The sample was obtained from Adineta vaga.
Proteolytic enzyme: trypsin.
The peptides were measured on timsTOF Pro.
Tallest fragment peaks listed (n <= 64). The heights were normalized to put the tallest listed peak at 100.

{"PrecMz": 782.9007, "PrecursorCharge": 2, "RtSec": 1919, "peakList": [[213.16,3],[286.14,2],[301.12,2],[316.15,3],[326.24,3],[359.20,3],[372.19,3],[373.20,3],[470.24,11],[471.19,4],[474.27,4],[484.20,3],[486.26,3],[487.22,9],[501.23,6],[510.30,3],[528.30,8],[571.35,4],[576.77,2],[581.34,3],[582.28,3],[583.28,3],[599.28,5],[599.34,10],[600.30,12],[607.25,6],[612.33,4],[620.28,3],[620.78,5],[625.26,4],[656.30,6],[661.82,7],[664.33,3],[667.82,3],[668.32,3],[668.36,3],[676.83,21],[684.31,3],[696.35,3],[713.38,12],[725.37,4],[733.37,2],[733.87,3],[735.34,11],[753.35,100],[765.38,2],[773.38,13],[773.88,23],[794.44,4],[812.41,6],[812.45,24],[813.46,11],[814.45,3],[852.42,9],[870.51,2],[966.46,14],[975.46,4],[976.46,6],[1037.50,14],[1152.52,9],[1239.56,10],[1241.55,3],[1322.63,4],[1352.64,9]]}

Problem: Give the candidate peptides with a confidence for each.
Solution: VILSN[Deamidated]ANVPGEGEHK [very high, 99%]

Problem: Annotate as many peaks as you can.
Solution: 470.24 -> y4, 599.28 -> y5, 656.30 -> y6, 753.35 -> y7, 852.42 -> y8, 966.46 -> y9, 1037.50 -> y10, 1152.52 -> y11, 576.77 -> y11^2, 1239.56 -> y12, 1352.64 -> y13, 676.83 -> y13^2, 733.37 -> y14^2, 213.16 -> b2, 326.24 -> b3, 528.30 -> b5, 599.34 -> b6, 713.38 -> b7, 812.45 -> b8, 735.34 -> y7-H2O, 667.82 -> y13-H2O^2, 668.32 -> y13-NH3^2, 510.30 -> b5-H2O, 696.35 -> b7-NH3, 794.44 -> b8-H2O, 571.35 -> a6, 301.12 -> int N[Deamidated]AN, 316.15 -> int LSN[Deamidated], 607.25 -> int PGEGEH, 733.87 -> y14^2 13C

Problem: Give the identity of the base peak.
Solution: The ion at m/z 753.35 is y7, corresponding to the last 7 residues (PGEGEHK), charge 1+.

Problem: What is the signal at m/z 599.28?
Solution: m/z 599.28 is identified as y5, representing the last 5 residues (EGEHK), charge 1+.